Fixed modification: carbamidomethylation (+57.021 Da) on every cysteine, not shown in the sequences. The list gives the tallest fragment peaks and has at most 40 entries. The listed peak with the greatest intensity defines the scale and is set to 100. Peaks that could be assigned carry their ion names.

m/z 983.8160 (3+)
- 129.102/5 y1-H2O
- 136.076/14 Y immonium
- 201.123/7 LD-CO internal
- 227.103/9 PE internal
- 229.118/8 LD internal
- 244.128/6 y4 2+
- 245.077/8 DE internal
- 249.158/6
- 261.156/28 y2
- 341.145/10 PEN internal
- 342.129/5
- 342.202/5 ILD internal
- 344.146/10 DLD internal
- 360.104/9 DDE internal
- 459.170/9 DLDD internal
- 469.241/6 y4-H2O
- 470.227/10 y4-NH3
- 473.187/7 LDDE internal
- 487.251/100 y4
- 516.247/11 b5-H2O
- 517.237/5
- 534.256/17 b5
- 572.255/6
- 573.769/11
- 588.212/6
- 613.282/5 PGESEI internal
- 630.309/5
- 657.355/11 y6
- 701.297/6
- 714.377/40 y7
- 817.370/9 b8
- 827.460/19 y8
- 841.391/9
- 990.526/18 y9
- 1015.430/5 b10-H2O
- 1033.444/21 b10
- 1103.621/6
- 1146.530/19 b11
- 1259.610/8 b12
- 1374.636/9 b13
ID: TPYTAPGESEILDLDDELYLGGLPENK (confidence 0.99)
Chemical formula: C131H201N29O48
Calculated monoisotopic mass: 2948.4179 Da
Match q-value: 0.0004
Stretches of unproven order: T1-A5, P6-E8, S9-E10, L14-L18, G22-L23, P24-E25, N26-K27

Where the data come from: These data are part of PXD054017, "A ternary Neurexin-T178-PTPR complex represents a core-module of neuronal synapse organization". Species in the dataset: Mus musculus and Rattus norvegicus. Proteolysis was carried out with trypsin.